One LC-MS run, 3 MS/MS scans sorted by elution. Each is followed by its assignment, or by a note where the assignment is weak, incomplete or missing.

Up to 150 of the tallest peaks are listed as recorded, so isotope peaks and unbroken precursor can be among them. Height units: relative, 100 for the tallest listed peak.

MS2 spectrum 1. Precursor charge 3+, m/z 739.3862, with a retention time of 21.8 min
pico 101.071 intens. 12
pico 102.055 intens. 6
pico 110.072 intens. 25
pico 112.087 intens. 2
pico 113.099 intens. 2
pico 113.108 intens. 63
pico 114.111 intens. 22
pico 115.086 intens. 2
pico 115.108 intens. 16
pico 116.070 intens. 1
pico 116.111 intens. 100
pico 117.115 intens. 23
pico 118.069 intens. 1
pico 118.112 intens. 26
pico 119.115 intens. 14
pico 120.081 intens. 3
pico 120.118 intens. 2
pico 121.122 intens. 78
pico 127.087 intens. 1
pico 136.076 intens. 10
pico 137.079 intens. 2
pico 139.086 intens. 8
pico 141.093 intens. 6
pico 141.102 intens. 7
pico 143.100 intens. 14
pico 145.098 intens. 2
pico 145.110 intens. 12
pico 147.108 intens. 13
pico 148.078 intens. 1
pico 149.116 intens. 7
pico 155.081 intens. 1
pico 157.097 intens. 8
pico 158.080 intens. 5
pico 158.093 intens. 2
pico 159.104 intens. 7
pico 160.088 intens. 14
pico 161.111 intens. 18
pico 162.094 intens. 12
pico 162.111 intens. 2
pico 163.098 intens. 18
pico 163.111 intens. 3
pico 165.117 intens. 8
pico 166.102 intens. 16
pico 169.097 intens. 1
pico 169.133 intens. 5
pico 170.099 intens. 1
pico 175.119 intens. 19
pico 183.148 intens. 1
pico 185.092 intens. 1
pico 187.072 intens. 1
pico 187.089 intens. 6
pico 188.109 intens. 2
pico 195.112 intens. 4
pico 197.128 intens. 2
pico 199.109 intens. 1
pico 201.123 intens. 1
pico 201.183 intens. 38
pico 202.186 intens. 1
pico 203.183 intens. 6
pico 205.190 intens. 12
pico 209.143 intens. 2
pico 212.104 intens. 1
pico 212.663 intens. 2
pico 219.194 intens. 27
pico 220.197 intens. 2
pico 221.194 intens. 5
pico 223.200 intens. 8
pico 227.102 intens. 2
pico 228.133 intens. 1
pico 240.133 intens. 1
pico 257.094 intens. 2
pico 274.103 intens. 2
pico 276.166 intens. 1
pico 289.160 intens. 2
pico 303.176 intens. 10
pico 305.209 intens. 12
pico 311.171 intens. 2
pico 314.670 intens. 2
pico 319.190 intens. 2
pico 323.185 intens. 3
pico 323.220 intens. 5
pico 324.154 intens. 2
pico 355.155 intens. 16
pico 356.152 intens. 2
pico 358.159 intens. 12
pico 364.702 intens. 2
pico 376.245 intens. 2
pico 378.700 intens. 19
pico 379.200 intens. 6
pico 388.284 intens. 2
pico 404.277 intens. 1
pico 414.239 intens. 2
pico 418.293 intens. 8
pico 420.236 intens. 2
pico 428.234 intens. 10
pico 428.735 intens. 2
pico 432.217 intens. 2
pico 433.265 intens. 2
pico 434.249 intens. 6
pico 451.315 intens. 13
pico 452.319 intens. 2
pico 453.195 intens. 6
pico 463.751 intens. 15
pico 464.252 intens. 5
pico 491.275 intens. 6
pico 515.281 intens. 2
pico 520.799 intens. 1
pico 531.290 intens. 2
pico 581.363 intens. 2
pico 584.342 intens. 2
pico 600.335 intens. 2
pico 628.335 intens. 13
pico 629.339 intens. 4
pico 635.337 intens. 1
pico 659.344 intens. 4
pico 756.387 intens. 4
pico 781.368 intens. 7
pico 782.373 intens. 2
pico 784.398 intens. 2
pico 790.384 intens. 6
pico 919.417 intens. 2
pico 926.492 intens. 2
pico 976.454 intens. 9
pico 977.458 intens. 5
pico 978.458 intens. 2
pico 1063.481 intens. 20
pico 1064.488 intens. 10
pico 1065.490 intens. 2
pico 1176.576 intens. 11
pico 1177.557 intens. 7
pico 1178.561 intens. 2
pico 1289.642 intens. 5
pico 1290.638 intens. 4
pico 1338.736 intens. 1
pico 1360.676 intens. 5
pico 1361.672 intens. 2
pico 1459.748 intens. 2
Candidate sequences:
1. (itraq8)-EGHQVALLSGEMQVEQR via the M+1 peak, probability 99%
Molecular formula: C86[13C]7H155N28[15N]O31S | Monoisotopic mass: 2214.1370 Da | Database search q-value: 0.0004 | Order not fixed by the main ion series: none
Peak labels:
116.111,reporter ion
121.122,reporter ion
113.108,reporter ion
118.112,reporter ion
110.072,immonium H
117.115,reporter ion
114.111,reporter ion
1063.481,y9
175.119,y1
378.700,b4^2+
115.108,reporter ion
463.751,b6^2+
119.115,reporter ion
628.335,b3
101.071,immonium Q
305.209,cleaved tag
1176.576,y10
303.176,y2
1064.488,y9 M+1
428.234,b5^2+
976.454,y8
102.055,immonium E
379.200,b4^2+ M+1
491.275,b2
790.384,y6
434.249,b1
1289.642,y11
464.252,b6^2+ M+1
1360.676,y12
977.458,y8 M+1
756.387,b4
659.344,y5
1290.638,y11 M+1
629.339,b3 M+1
531.290,y4
112.087,immonium R-NH3
1065.490,y9 M+2
600.335,a3
432.217,y3
158.093,y1-NH3
120.118,reporter ion
978.458,y8 M+2
314.670,b3^2+
428.735,b5^2+ M+1
919.417,y7
1361.672,y12 M+1
274.103,int(SGE)
926.492,b6
1459.748,y13

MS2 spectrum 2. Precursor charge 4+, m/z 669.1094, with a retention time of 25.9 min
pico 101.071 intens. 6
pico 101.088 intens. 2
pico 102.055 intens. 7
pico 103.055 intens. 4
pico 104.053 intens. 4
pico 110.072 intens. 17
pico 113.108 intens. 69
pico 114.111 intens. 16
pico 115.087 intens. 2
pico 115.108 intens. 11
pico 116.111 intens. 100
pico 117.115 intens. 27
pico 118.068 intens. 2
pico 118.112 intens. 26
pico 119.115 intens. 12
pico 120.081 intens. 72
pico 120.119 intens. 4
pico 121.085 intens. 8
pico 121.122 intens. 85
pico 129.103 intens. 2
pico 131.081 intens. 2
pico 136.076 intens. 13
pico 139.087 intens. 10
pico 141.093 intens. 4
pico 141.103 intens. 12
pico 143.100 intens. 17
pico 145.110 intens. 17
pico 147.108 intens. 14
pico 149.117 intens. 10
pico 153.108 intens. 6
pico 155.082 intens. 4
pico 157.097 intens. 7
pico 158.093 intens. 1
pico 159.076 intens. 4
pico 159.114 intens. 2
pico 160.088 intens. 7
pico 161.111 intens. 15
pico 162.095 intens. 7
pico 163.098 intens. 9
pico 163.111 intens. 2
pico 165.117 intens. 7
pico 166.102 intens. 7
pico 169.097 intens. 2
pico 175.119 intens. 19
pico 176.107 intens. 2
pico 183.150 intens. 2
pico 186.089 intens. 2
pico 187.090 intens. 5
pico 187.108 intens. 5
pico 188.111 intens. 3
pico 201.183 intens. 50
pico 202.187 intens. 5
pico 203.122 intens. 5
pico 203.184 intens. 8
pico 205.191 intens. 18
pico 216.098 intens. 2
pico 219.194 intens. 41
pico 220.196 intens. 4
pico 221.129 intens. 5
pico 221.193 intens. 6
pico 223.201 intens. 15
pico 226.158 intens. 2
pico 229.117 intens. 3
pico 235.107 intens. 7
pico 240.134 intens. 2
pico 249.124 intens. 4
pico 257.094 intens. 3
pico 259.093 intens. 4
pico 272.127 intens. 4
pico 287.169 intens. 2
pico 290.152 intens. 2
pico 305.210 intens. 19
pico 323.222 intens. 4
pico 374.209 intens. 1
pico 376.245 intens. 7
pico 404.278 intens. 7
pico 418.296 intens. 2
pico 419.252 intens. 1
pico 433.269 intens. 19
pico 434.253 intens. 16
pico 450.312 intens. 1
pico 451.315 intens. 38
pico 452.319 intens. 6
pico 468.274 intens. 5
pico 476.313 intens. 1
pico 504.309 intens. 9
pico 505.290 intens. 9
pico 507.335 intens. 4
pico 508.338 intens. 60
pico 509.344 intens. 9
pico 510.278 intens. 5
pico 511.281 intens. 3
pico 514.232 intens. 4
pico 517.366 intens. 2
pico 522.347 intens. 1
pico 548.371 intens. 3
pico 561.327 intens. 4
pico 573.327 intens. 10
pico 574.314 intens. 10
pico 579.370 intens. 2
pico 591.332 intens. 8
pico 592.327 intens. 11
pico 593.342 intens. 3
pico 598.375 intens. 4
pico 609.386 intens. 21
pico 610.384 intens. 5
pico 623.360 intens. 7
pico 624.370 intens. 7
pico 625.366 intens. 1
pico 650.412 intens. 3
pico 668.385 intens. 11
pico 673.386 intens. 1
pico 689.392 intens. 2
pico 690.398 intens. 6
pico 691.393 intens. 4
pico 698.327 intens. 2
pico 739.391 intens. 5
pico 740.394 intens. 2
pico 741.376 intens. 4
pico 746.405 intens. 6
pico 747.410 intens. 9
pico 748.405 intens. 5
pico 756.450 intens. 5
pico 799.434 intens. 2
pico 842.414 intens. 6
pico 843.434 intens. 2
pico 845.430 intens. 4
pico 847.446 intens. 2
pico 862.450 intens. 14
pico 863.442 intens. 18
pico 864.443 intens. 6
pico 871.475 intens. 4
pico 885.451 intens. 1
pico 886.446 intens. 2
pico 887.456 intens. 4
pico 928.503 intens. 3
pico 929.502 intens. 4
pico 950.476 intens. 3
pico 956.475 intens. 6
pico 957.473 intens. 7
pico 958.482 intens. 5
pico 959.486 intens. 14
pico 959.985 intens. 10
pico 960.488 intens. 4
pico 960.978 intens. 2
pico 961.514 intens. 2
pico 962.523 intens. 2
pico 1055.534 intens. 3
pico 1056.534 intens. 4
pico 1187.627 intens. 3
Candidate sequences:
1. (itraq8)-QASVGDVN(deam)TARPGMLDFTGK(itraq8), probability 80%
2. (itraq8)-QASVGDVNTARPGMLDFTGK(itraq8) via the M+1 peak, probability 10%
A deamidated peptide is hard to tell from a heavier isotope of the unmodified one.
Peak labels (best match):
116.111,reporter ion
121.122,reporter ion
113.108,reporter ion
508.338,y2
451.315,y1
117.115,reporter ion
118.112,reporter ion
609.386,y3
305.210,cleaved tag
433.269,b1
114.111,reporter ion
959.486,b16^2+
862.450,b6
119.115,reporter ion
115.108,reporter ion
573.327,b3-H2O
574.314,b3-NH3
959.985,b16^2+ M+1
504.309,b2
509.344,y2 M+1
591.332,b3
101.071,immonium Q
452.319,y1 M+1
690.398,b4
756.450,y4
610.384,y3 M+1
104.053,immonium M
960.488,b16^2+ M+2
514.232,int(PGMLD)
845.430,b14^2+
871.475,y5
120.119,reporter ion
950.476,b16-H2O^2+
962.523,b7 M+1
961.514,b7
799.434,y12^2+
226.158,y1^2+
476.313,a2
673.386,b4-NH3

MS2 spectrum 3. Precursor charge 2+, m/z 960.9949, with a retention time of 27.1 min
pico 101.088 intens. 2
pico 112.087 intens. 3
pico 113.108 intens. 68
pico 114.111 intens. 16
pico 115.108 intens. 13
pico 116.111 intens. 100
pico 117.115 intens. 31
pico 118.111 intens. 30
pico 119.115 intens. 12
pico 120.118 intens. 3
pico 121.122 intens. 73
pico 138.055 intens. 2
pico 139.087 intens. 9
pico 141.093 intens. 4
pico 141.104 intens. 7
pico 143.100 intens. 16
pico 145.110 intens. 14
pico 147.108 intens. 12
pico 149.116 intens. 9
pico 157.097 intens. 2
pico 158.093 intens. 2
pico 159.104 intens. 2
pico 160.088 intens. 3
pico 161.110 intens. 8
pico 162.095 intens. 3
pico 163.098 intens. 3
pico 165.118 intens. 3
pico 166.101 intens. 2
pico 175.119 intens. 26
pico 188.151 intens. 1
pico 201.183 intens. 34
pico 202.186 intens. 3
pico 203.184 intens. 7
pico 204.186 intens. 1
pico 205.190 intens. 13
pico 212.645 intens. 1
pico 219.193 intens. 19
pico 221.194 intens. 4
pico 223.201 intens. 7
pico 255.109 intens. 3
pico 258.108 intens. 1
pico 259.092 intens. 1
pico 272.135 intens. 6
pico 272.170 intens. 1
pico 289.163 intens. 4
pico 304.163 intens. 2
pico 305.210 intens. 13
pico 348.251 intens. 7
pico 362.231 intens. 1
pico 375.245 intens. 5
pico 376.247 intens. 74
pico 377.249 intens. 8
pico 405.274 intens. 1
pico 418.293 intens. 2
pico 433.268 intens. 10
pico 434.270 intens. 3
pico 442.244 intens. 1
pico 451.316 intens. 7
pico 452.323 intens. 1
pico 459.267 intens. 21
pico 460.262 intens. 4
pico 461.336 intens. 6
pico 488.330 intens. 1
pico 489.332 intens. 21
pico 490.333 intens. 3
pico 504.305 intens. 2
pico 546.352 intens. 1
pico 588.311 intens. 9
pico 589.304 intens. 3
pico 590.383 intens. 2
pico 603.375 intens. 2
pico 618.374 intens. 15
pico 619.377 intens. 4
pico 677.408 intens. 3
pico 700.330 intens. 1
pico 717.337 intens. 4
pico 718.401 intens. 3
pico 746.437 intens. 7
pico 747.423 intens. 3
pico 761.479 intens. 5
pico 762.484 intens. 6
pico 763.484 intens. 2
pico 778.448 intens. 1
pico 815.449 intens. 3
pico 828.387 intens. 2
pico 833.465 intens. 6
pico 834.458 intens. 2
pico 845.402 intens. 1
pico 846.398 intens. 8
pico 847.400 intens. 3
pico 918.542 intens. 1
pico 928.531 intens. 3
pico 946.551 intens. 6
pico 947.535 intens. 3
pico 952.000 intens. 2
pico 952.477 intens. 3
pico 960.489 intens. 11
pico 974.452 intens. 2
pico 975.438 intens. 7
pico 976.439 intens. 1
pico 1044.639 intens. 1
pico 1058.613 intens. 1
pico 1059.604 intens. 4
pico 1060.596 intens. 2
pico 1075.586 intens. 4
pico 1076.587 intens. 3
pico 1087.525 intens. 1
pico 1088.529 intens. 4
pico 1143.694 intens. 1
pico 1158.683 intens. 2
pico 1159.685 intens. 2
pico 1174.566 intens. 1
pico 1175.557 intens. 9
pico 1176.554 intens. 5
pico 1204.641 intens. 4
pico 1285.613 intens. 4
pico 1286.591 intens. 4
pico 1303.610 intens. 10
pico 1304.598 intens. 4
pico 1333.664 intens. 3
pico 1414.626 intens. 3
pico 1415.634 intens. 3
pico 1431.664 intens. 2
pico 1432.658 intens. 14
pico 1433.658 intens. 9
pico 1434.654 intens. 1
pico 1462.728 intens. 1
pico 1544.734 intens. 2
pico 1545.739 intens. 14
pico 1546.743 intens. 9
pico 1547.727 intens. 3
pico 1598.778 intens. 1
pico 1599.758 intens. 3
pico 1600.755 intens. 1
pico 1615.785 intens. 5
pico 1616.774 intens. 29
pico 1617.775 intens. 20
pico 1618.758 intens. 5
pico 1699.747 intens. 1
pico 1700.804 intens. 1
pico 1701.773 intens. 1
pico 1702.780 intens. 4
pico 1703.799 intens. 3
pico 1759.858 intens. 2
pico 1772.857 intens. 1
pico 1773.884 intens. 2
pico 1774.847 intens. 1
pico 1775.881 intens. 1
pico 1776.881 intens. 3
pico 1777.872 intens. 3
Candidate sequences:
1. (itraq8)-AIEQSIEQ(deam)EEGLNR, probability 99%
Molecular formula: C73[13C]7H133N22[15N]O31 | Monoisotopic mass: 1919.9743 Da | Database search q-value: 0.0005 | Protein match: Syntaxin-1B (A0A3Q1HTA1) | Residues: 97-110 | Order not fixed by the main ion series: G11-L12
Peak labels:
116.111,reporter ion
376.247,b1
121.122,reporter ion
113.108,reporter ion
117.115,reporter ion
118.111,reporter ion
175.119,y1
489.332,b2
459.267,y4
114.111,reporter ion
618.374,b3
1432.658,y12
1545.739,y13
115.108,reporter ion
119.115,reporter ion
1303.610,y11
1175.557,y10
1546.743,y13 M+1
588.311,y5
1433.658,y12 M+1
377.249,b1 M+1
846.398,y7
746.437,b4
975.438,y8
348.251,a1
461.336,a2
833.465,b5
946.551,b6
272.135,y2-NH3
1615.785,b12-NH3
1176.554,y10 M+1
619.377,b3 M+1
1075.586,b7
289.163,y2
1088.529,y9
1285.613,y11-H2O
1204.641,b8
1286.591,y11-NH3
120.118,reporter ion
1414.626,y12-H2O
952.477,parent-NH3^2+
490.333,b2 M+1
1415.634,y12-H2O M+1
815.449,b5-H2O
1076.587,b7 M+1
1333.664,b9
112.087,immonium R-NH3
847.400,y7 M+1
928.531,b6-H2O
158.093,y1-NH3
590.383,a3
828.387,y7-H2O
952.000,parent-H2O^2+
976.439,y8 M+1
1462.728,b10
1434.654,y12 M+2
442.244,y4-NH3
258.108,int(EQ)
259.092,int(EQ(deam))
700.330,y6-NH3

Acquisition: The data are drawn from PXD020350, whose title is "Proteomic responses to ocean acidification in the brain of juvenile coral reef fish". organism=Acanthochromis polyacanthus. The study examines how elevated CO2 (short-term, long-term developmental and inter-generational exposure) affects the brain proteome of 5-week-old juvenile spiny damselfish whose parents were either behaviourally sensitive or tolerant to elevated CO2. Pools of three brains per treatment and parental phenotype were labelled with iTRAQ 8-plex, giving two experiments (two family lines) each mixing four CO2 treatments for two parental phenotypes. The sample: material: whole brain; time: juvenile, 5 weeks old; extract: protein, tryptic peptides, SCX fractionated; mixed channels: control and elevated CO2 (short-term, long-term, inter-generational) for sensitive and tolerant parental phenotypes. Cleaved with trypsin. Instrument of acquisition: Q Exactive HF.